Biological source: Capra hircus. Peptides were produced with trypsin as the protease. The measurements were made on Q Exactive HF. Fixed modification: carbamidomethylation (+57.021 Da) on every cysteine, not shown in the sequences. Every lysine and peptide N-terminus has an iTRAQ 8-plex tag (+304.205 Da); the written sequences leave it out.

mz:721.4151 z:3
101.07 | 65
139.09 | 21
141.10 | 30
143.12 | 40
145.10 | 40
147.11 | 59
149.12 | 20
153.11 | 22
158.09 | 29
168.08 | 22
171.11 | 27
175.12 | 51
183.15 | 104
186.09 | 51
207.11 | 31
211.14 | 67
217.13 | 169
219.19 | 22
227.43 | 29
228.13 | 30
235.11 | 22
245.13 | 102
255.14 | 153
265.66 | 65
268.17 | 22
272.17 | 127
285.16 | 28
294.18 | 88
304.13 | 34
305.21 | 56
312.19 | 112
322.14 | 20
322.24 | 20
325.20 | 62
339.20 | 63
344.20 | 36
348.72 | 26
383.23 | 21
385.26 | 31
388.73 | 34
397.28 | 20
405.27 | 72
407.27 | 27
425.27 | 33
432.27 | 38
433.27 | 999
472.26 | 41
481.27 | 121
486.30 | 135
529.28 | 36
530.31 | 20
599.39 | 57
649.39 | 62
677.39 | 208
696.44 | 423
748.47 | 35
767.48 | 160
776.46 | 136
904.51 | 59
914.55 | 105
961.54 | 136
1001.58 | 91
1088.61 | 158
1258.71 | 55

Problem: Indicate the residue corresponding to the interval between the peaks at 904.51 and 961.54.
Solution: The difference is 57.03, which corresponds to glycine (G), residue mass 57.02.

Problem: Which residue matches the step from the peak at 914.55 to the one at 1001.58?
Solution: The spacing of 87.03 matches serine (S), whose residue mass is 87.03.

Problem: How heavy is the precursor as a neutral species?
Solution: In daltons, 2161.223, from (m/z − 1.00728) × 3.

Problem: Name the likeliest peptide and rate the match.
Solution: QPFVQGLSSFAPITLPR [near certain, 99%]

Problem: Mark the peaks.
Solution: 101.07 (imm. Q), 143.12 (internal GL-CO), 158.09 (y1-NH3), 171.11 (internal GL), 175.12 (y1), 183.15 (internal PI-CO), 186.09 (internal QG), 207.11 (internal SF-CO), 211.14 (internal PI), 217.13 (internal PF-CO), 228.13 (internal VQ), 235.11 (internal SF), 245.13 (internal PF), 255.14 (y2-NH3), 272.17 (y2), 285.16 (internal VQG), 294.18 (internal PIT-H2O), 304.13 (internal SSF-H2O), 312.19 (internal PIT), 322.14 (internal SSF), 344.20 (internal PFV), 348.72 (y6^2), 383.23 (internal APIT), 385.26 (y3), 405.27 (a1), 425.27 (internal PITL), 433.27 (b1), 472.26 (internal PFVQ), 486.30 (y4), 529.28 (internal PFVQG), 599.39 (y5), 649.39 (a3), 677.39 (b3), 696.44 (y6), 748.47 (a4), 767.48 (y7), 776.46 (b4), 904.51 (b5), 914.55 (y8), 961.54 (b6), 1001.58 (y9), 1088.61 (y10), 1258.71 (y12)

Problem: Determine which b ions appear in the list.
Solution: b1, b3, b4, b5 and b6.

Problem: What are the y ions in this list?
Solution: y1, y2, y3, y4, y5, y6, y7, y8, y9, y10 and y12.